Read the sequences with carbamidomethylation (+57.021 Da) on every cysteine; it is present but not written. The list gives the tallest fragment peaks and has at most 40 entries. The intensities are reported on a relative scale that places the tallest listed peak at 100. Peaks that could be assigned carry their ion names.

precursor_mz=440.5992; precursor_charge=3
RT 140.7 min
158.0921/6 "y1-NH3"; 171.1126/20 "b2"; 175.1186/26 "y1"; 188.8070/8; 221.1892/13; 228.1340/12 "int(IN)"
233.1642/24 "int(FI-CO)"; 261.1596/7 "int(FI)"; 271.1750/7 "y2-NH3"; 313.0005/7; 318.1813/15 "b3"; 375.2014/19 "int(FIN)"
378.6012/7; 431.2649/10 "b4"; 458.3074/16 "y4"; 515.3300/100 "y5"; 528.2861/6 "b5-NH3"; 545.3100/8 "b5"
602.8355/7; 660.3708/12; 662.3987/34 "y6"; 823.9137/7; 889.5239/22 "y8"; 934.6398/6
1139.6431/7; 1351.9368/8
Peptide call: AVFINIFGGILR - 99%
Modified residues: none | Elemental formula: C64H102N16O14 | Calculated monoisotopic mass: 1318.7761 Da | Bond coverage: 8 of 11 | Protein match: Succinate--CoA ligase [ADP-forming] subunit beta (sucC, O67546) | Species: Aquifex aeolicus | Precursor neutral mass: 1318.776 Da

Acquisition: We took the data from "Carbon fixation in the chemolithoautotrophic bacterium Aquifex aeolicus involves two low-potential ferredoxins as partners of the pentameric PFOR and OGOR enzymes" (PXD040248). Sample: Aquifex aeolicus. Recorded for this sample: strain: VF5; material: cells; medium: SME mineral medium with H2/CO2 and thiosulfate; time: late exponential phase; extract: soluble fraction. Proteolytic enzyme: trypsin. Instrument: Q Exactive, HCD.